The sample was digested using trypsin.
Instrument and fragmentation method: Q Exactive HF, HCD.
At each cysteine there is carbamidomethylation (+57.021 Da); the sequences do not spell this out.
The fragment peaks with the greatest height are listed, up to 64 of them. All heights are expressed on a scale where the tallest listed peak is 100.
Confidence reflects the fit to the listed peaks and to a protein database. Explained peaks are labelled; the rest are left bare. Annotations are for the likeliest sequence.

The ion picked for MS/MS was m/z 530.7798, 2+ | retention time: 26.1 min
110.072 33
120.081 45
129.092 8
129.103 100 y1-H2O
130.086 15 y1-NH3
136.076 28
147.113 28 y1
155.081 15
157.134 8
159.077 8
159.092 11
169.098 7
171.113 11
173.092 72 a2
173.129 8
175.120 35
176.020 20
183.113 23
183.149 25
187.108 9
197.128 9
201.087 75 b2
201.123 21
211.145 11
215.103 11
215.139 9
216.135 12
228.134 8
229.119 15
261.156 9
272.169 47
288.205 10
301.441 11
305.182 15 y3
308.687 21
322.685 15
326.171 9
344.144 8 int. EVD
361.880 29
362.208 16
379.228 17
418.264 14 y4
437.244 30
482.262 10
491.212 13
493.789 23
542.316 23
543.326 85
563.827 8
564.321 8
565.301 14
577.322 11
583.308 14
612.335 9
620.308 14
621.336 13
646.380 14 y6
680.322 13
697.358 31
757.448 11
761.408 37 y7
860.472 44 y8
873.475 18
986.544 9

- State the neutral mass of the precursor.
  Multiplying (m/z − 1.00728) by 2 gives a neutral mass of 1059.545 Da.

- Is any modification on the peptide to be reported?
  No, nothing to report.

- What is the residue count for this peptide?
  It has 10 residues.

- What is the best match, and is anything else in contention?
  AEVDEVLGTK (confident, 99%)

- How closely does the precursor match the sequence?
  m/z (calc) = 530.7797; error = +0.2 ppm.